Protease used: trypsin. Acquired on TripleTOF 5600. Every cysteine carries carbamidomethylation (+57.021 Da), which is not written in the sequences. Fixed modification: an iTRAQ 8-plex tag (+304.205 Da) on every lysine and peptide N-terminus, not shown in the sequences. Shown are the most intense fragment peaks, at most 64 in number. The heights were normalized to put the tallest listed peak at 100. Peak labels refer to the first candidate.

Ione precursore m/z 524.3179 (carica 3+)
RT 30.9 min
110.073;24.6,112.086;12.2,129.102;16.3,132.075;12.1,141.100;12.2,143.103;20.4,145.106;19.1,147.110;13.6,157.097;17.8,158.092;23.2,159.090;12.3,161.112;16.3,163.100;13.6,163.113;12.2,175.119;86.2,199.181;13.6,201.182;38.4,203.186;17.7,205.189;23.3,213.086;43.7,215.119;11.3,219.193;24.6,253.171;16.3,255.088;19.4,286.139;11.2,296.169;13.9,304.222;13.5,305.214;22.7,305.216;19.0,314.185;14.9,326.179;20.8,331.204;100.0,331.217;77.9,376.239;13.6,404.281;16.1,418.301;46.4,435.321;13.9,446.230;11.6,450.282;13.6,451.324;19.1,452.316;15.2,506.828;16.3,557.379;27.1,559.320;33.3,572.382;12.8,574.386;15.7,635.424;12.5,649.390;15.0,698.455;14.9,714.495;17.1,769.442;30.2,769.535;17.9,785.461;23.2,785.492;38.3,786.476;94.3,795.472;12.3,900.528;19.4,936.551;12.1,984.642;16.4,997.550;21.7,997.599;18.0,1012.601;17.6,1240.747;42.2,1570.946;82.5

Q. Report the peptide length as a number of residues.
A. The peptide is 11 residues long.

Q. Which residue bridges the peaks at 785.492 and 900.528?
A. Observed difference: 115.036. Matching residue: aspartate (D). Residue mass: 115.027.

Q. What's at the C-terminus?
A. Residue: arginine (R).

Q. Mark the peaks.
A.
175.119,y1
331.204,y3
446.230,y4
559.320,y5
785.492,y7
900.528,y8
997.550,y9
418.301,b1
574.386,b2
786.476,b4
450.282,b5 2+
506.828,b6 2+
1240.747,b8
649.390,b9 2+
158.092,y1-NH3
314.185,y3-NH3
557.379,b2-NH3
769.442,b4-NH3
1570.946,precursor
129.102,internal GV-CO
157.097,internal GV
213.086,internal PD
286.139,internal LDG
112.086,imm R-NH3
305.214,tag ion

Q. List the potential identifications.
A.
1. LRPDLLLDGVR, 99%

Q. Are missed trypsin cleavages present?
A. None.

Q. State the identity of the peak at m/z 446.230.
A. The annotation at m/z 446.230 is y4, which stands for the last 4 residues (DGVR), charge 1+.

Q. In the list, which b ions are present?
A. b1, b2, b4, b5, b6, b8 and b9.

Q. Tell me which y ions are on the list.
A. y1, y3, y4, y5, y7, y8 and y9.